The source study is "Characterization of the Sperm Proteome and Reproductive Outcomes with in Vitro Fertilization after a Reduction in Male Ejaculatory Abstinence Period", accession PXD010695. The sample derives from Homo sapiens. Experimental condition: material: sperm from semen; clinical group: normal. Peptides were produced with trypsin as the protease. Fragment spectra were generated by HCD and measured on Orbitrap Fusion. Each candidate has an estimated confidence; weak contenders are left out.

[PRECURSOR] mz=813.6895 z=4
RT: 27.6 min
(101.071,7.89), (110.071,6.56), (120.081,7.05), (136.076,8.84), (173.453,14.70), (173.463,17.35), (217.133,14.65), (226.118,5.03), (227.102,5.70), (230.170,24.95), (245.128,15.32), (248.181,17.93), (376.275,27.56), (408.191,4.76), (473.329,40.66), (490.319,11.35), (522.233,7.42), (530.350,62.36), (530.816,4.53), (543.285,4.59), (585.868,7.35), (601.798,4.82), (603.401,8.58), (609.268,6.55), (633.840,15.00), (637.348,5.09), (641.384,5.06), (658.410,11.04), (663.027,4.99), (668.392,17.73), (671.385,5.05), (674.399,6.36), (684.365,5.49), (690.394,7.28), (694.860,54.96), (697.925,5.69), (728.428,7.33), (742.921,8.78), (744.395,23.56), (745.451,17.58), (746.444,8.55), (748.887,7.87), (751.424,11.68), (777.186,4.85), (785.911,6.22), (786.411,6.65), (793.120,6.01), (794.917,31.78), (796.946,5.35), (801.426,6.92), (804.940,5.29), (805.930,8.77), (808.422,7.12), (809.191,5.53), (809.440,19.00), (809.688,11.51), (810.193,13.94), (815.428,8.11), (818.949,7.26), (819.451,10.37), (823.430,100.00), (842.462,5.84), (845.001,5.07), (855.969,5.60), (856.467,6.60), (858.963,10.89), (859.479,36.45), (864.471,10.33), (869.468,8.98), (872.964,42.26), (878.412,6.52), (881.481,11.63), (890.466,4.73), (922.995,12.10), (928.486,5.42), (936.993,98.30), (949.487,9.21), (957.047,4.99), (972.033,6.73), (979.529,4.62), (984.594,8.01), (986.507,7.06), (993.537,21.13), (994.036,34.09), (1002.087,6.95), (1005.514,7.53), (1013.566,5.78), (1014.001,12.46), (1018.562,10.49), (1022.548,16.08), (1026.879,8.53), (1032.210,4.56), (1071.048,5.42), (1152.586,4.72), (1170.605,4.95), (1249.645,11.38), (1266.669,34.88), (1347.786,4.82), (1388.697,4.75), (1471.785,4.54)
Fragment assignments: 101.07 imm Q, 120.08 imm F, 136.08 imm Y, 217.13 int(PF-CO), 230.17 intact tag, 245.13 int(PF), 376.28 y1+, 408.19 int(PFY), 473.33 y2+, 522.23 int(PFYN), 530.35 y3+, 609.27 int(PFYNS), 633.84 y9++, 637.35 b10++, 641.38 y4-NH3+, 658.41 y4+, 694.86 b11++, 744.40 b12++, 785.91 b13-H2O++, 786.41 b13-NH3++, 794.92 b13++, 809.19 parent-H2O++++, 809.44 parent-H2O++++ M+1, 809.69 parent-H2O++++ M+2, 823.43 b14++, 842.46 y6-NH3+, 859.48 y6+, 872.96 b15++, 928.49 b16-NH3++, 936.99 b16++, 993.54 b17++, 994.04 b17++ M+1, 1005.51 y7-NH3+, 1022.55 y7+, 1152.59 y8-NH3+, 1249.65 y9-NH3+, 1266.67 y9+
Proposed peptides: {"[TMT6plex]-GGLRPSYQANDVTGVQLPFYNSQGPK[TMT6plex]": "almost certain, 99%"}
Modified residues: a TMT 6/10/11-plex tag on the N-terminus and a TMT 6/10/11-plex tag on K26
Molecular formula: C140[13C]8H229N37[15N]2O43
Mass error: +4.6 ppm
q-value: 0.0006
Precursor neutral mass: 3250.729 Da